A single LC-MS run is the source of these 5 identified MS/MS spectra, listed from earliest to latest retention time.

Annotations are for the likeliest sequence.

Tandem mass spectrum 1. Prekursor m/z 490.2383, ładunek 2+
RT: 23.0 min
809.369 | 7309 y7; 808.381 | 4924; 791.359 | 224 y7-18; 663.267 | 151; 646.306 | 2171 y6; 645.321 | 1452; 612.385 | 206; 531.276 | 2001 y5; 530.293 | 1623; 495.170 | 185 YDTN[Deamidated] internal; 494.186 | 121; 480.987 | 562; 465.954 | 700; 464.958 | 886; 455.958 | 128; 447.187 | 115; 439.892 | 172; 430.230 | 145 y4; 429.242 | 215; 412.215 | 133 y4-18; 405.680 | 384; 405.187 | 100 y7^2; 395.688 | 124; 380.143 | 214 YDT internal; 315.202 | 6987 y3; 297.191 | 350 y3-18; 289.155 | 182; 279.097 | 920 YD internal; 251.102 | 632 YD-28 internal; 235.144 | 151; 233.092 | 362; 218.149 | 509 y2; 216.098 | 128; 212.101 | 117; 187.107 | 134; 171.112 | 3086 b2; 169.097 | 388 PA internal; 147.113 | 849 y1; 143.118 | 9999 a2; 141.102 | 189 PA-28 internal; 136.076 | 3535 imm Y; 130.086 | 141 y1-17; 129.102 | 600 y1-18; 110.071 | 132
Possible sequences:
#1 AVYDTN[Deamidated]PAK, 0.99
PTMs: deamidation on N6 | Formula: C43H66N10O16 | Precursor error: -3.9 ppm | Share of listed intensity explained: 76% | Organism: Homo sapiens

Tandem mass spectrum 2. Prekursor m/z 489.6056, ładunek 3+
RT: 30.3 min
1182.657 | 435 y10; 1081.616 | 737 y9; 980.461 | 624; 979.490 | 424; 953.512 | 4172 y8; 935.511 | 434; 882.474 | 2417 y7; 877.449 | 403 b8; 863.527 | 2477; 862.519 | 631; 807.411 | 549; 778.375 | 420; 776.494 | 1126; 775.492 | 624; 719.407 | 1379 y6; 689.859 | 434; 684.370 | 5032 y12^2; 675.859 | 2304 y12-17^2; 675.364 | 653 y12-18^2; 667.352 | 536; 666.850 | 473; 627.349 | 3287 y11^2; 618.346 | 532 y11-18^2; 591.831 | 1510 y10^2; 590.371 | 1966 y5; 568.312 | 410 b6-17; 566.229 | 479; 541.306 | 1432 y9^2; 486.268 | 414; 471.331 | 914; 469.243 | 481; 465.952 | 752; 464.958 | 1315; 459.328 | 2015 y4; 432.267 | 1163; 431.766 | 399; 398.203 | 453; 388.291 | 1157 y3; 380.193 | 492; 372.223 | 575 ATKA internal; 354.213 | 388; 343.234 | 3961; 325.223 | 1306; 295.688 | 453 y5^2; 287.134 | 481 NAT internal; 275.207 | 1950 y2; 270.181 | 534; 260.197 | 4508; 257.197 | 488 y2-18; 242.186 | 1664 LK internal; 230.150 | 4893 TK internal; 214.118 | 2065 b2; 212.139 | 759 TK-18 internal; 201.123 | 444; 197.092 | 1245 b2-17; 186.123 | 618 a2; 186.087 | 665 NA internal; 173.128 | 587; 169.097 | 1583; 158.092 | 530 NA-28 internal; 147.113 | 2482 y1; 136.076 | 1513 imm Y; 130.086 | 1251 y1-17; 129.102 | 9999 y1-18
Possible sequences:
#1 VNATKAYEMALKK, 0.99
PTMs: none | Formula: C65H111N17O19S | Precursor error: -0.9 ppm | Share of listed intensity explained: 68% | Organism: Homo sapiens

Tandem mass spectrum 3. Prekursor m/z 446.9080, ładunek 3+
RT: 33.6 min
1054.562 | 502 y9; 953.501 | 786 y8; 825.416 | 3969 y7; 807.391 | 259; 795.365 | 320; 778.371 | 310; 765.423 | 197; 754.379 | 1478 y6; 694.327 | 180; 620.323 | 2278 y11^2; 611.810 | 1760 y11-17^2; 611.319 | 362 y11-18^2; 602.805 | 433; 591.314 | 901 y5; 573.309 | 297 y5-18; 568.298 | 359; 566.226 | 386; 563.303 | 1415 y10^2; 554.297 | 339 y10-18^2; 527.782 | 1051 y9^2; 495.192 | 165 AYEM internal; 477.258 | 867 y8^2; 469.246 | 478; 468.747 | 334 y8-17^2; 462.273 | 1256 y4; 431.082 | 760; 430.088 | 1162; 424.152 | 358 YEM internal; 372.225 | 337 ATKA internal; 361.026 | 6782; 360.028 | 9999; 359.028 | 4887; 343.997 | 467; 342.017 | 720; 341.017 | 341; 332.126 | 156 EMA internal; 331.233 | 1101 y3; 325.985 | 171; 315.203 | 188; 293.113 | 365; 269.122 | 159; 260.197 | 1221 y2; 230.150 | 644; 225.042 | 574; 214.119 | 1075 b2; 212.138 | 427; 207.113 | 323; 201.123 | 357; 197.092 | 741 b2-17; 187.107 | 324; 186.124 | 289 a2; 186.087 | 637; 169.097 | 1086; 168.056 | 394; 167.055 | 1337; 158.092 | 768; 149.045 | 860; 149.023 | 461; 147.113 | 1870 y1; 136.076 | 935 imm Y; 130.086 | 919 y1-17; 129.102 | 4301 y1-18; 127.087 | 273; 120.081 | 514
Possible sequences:
#1 VNATKAYEMALK, 0.99
PTMs: none | Formula: C59H99N15O18S | Precursor error: +0.6 ppm | Share of listed intensity explained: 45% | Organism: Homo sapiens

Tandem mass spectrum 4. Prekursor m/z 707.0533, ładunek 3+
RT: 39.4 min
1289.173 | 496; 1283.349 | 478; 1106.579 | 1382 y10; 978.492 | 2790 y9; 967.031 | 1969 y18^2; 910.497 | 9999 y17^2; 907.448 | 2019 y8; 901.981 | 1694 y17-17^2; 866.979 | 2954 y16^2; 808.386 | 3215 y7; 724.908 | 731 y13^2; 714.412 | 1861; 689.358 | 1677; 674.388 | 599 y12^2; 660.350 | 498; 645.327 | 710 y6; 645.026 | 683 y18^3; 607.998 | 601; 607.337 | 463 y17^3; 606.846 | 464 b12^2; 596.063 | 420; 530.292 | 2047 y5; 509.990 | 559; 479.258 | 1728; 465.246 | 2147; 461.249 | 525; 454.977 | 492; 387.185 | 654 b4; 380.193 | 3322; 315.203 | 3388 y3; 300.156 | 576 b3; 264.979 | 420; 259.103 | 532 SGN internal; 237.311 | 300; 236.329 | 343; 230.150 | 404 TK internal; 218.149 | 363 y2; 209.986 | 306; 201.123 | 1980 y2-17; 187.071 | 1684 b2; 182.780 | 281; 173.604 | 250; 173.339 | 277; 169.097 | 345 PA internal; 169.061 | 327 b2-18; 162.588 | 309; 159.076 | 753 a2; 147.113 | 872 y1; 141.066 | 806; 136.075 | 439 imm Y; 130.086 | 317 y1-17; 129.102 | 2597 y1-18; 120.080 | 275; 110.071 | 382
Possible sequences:
#1 ADISGNITKIKAVYDTNPAK, 0.99
PTMs: none | Formula: C93H155N25O31 | Precursor error: +2.8 ppm | Share of listed intensity explained: 71% | Organism: Homo sapiens

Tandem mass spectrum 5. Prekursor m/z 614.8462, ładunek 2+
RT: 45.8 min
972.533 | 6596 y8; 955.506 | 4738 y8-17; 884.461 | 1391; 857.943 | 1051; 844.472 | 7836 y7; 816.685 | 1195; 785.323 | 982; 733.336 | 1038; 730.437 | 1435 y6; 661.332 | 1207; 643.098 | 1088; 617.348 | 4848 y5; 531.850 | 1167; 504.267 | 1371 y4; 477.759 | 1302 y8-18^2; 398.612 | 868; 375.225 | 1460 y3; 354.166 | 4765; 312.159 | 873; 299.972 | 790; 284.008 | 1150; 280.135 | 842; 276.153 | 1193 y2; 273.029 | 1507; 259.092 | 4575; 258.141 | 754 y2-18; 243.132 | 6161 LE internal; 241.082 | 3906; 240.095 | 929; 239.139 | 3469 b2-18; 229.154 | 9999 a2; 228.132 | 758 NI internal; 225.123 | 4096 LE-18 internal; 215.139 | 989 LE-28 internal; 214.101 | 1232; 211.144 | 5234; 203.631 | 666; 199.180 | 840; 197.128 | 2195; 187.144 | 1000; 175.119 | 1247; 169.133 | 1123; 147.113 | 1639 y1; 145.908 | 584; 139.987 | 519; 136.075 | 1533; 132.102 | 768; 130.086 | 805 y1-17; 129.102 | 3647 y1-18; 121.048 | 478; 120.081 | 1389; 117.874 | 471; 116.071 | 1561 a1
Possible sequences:
#1 [Acetyl]-TLQNILEVEK, 0.90
PTMs: acetylation on the N-terminus | Formula: C54H93N13O19 | Precursor error: +5.5 ppm | Share of listed intensity explained: 57% | Organism: Homo sapiens

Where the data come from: Sample from Homo sapiens. Protease: trypsin. Method used for fragmentation: HCD.